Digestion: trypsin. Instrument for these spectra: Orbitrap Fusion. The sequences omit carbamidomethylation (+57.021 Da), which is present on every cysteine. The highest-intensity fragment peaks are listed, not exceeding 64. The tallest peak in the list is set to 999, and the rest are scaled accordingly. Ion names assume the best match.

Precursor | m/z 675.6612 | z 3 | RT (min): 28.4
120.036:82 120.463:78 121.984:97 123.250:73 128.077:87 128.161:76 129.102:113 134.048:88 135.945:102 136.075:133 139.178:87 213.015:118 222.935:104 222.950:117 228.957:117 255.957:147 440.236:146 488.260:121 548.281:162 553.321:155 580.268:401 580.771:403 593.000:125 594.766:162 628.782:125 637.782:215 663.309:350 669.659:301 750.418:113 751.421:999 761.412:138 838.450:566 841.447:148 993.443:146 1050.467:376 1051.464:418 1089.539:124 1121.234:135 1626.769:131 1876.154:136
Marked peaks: 136.075 (imm(Y)), 440.236 (y3), 488.260 (y8++), 548.281 (b4), 553.321 (y4), 628.782 (b11-H2O++), 637.782 (b11++), 663.309 (b5), 669.659 (precursor-H2O+++), 751.421 (y6), 838.450 (y7), 993.443 (b8), 1050.467 (b9), 1051.464 (b9 isotope)
Candidates, best first:
1. YRLDDCLGGHSPTIHQR - near certain
Mods: only the fixed ones; Chemical formula: C85H133N29O27S; Error: -1.4 ppm; Measured neutral mass: 2023.962 Da